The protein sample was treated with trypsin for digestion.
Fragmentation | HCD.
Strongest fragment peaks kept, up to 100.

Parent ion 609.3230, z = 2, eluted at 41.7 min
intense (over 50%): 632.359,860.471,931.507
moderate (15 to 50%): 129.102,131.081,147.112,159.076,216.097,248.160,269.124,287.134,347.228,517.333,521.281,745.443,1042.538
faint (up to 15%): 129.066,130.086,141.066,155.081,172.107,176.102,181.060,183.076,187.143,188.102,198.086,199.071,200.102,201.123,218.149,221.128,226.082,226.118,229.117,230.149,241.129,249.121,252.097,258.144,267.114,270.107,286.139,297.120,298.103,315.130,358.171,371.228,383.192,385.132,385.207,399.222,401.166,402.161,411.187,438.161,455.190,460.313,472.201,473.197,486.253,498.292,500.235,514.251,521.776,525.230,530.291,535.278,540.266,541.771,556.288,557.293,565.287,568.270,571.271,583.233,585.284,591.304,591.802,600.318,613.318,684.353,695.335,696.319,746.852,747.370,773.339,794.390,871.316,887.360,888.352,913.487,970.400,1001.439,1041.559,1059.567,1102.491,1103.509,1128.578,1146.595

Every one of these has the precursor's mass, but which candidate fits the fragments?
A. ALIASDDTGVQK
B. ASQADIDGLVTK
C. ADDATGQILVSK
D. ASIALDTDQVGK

Pick B, ASQADIDGLVTK.

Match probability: 0.99
Assigned peaks: 129.10 (y1-H2O) | 130.09 (y1-NH3) | 131.08 (a2) | 141.07 (b2-H2O) | 147.11 (y1) | 159.08 (b2) | 172.11 (int. QA-CO) | 188.10 (int. SQ-CO) | 198.09 (int. SQ-H2O) | 200.10 (int. QA) | 201.12 (int. VT) | 216.10 (int. SQ) | 229.12 (int. DI) | 230.15 (y2-H2O) | 248.16 (y2) | 269.12 (b3-H2O) | 270.11 (b3-NH3) | 286.14 (int. IDG) | 287.13 (b3) | 315.13 (int. QAD) | 347.23 (y3) | 358.17 (b4) | 371.23 (int. GLVT) | 385.21 (int. DGLV) | 399.22 (int. IDGL) | 401.17 (int. DIDG) | 402.16 (int. SQAD) | 455.19 (b5-H2O) | 460.31 (y4) | 473.20 (b5) | 517.33 (y5) | 521.28 (y10-H2O++) | 521.78 (y10-NH3++) | 530.29 (y10++) | 565.29 (y11-NH3++) | 568.27 (b6-H2O) | 600.32 (p-H2O++) | 632.36 (y6) | 745.44 (y7) | 860.47 (y8) | 931.51 (y9) | 1041.56 (y10-H2O) | 1042.54 (y10-NH3) | 1059.57 (y10) | 1128.58 (y11-H2O) | 1146.60 (y11)